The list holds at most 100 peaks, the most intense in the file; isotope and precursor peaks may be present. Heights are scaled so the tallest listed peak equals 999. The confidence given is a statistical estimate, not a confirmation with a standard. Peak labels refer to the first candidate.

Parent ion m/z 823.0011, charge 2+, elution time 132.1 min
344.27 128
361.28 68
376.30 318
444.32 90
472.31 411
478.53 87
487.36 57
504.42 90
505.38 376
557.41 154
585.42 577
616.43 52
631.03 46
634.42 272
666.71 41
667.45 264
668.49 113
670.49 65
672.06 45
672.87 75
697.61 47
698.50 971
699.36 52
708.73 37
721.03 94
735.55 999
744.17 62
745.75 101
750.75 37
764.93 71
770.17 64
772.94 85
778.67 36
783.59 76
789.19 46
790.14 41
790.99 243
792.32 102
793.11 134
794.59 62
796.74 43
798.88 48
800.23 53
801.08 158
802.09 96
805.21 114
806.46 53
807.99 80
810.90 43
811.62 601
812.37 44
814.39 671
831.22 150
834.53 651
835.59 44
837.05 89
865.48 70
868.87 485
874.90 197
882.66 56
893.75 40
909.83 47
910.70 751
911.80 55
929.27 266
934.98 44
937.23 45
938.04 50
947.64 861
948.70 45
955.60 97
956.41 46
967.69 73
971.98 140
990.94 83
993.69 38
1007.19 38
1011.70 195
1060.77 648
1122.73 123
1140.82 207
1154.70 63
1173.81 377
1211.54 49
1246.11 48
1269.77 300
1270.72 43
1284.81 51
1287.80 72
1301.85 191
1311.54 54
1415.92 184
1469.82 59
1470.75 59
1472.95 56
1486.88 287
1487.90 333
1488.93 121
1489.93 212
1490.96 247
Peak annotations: y1 376.30 | y2 505.38 | y3 634.42 | y4 735.55 | y5 834.53 | y6 947.64 | y7 1060.77 | y8 1173.81 | y9 1301.85 | b1 344.27 | b2 472.31 | b3 585.42 | b4 698.50 | b5 811.62 | b6 910.70 | b7 1011.70 | b8 1140.82 | b9 1269.77 | y2-H2O 487.36 | y3-H2O 616.43 | y9-NH3 1284.81 | b5-NH3 794.59 | b7-H2O 993.69 | b8-H2O 1122.73 | a2 444.32 | a3 557.41 | a4 670.49 | a5 783.59 | a6 882.66 | precursor-H2O++ 814.39 | b4 isotope 699.36 | y5 isotope 835.59 | b6 isotope 911.80 | y6 isotope 948.70 | b9 isotope 1270.72
Likeliest peptide: [+229.1629]-NQLLLVTEEK[+229.1629] [secure, 99%]
Modified residues: a TMT 6/10/11-plex tag on the N-terminus and a TMT 6/10/11-plex tag on K10
Theoretical neutral mass: 1643.9864 Da
Precursor error: +0.8 ppm
Explained intensity: 62%
Cleavages seen: 9 of 9
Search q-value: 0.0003

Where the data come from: Material from Homo sapiens was analysed. Recorded for this sample: run type: fraction series; strain: Jurkat; material: cells; health: T-cell acute lymphoblastic leukemia cell line; time: 4 hours; tmt channels: vehicle (DMSO) x3, ALV1 1 µM, ALV2 1 µM; fraction: 13. Protein cleavage by trypsin. The fragmentation method was CID, and the measurements were made on Orbitrap Fusion Lumos. Fragments were measured at unit resolution, so match them within 0.5 m/z.